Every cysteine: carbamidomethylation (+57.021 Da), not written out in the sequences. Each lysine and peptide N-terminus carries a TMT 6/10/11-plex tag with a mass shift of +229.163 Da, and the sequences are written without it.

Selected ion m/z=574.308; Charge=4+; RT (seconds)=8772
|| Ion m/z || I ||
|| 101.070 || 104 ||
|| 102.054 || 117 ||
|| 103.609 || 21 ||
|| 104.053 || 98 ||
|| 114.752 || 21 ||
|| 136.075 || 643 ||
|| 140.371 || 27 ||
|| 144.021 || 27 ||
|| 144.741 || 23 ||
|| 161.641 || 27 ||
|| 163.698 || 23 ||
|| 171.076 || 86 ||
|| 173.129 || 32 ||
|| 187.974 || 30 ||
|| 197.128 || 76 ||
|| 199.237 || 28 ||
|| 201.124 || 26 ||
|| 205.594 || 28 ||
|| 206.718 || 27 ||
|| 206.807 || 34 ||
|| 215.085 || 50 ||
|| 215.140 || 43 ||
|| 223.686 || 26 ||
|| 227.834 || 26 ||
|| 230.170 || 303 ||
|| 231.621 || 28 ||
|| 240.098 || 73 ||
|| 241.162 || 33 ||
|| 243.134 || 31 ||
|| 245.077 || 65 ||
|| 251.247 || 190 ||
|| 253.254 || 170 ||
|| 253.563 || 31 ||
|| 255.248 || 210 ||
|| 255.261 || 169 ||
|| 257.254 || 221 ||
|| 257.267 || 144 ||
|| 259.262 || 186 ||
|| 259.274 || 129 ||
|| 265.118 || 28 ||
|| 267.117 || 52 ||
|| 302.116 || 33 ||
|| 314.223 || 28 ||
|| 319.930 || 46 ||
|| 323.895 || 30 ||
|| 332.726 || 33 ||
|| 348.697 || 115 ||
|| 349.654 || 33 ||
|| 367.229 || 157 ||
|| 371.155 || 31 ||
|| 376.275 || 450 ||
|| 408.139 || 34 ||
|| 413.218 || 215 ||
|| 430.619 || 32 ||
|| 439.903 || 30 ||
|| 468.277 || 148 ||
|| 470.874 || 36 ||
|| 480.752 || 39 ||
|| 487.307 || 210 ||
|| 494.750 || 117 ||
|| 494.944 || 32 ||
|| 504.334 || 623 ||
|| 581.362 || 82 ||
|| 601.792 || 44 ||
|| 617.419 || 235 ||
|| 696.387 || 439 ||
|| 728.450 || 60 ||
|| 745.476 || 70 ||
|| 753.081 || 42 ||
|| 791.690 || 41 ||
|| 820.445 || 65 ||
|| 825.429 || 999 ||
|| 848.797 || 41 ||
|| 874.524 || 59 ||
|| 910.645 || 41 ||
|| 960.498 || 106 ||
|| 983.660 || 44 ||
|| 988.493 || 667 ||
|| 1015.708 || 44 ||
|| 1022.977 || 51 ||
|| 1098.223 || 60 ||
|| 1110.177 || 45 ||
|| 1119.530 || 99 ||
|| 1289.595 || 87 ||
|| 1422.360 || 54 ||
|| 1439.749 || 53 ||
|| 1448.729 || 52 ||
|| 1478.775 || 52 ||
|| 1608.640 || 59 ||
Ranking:
1. HTIDEYMTSLEQLQK - confident, 99%
Calculated monoisotopic mass: 2293.2030 Da
Explained intensity: 66%
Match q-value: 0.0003
Protein's organism: Mytilus galloprovincialis
Observed mass: 2293.203 Da
Stretches of unproven order: T8-L10
Fragment ions:
mz,ion
376.28,y1
504.33,y2
617.42,y3
745.48,y4
874.52,y5
367.23,b1
468.28,b2
581.36,b3
696.39,b4
348.70,b4 2+
825.43,b5
413.22,b5 2+
988.49,b6
494.75,b6 2+
1119.53,b7
487.31,y2-NH3
728.45,y4-NH3
601.79,b8-H2O 2+
1289.60,b9-H2O
960.50,a6
173.13,internal-SL-CO
197.13,internal-TI-H2O
201.12,internal-SL
215.14,internal-TI
243.13,internal-LE
245.08,internal-DE
408.14,internal-DEY
101.07,imm(Q)
102.05,imm(E)
104.05,imm(M)
136.08,imm(Y)
230.17,cleaved tag

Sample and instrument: Taxon: Mytilus galloprovincialis. Conditions of this sample: material: oocytes; multiplexed conditions: seawater control, DMSO 1.5 M, ethylene glycol 1.5 M, each cryoprotectant with flash freezing or monitored slow freezing; fraction: 4. Digestion was done with trypsin. Acquisition was done on LTQ Orbitrap Elite.